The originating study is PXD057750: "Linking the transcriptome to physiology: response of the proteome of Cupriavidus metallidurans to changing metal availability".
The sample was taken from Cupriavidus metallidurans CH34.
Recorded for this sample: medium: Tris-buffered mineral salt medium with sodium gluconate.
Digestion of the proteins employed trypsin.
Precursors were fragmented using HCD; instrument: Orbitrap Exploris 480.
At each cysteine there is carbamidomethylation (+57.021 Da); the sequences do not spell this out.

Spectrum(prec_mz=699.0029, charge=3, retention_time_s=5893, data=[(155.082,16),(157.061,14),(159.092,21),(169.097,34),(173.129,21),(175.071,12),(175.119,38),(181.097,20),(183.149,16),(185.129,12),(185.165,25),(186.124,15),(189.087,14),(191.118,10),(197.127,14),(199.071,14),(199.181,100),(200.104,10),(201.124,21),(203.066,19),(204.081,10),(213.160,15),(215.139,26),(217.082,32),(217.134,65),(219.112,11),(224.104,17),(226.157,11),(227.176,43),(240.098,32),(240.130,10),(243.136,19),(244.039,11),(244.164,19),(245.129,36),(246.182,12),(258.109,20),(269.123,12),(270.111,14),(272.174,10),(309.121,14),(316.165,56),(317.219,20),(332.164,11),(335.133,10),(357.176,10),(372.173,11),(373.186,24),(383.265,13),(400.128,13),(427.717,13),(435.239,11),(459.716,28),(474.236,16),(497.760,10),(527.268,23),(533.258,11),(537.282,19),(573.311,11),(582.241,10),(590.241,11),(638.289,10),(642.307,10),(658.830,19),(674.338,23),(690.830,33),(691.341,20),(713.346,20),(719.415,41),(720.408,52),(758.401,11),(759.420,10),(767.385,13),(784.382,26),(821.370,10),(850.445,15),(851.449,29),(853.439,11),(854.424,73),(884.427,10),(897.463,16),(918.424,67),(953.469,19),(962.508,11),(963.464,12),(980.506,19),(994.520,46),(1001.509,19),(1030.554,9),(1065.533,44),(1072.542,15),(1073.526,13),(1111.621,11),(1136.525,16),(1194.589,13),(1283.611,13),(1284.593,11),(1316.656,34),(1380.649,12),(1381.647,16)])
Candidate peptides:
* LLEQCAPFAFPM(ox)HFSQR (prob. 99%)
Mods: oxidation on M12
Chemical formula: C95H139N25O25S2
Calculated mass: 2093.9815 Da
Error: +2.5 ppm
Bonds covered: 10 of 16
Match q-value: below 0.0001
Organism: Cupriavidus metallidurans
Precursor neutral mass: 2093.987 Da
Stretches of unproven order: E3-A6, F14-Q16
Fragment matches:
199.181: a2
854.424: y7-CH4SO
918.424: y7
316.165: internal APF
227.176: b2
175.119: y1
1316.656: y11-CH4SO
690.830: y11++
459.716: y7++
373.186: y3-NH3
674.338: y5
537.282: y4
658.830: y11-CH4SO++
1136.525: y9
1381.647: y11 isotope
1283.611: y10
427.717: y7-CH4SO++
1380.649: y11
533.258: y8++
642.307: y10++
821.370: y6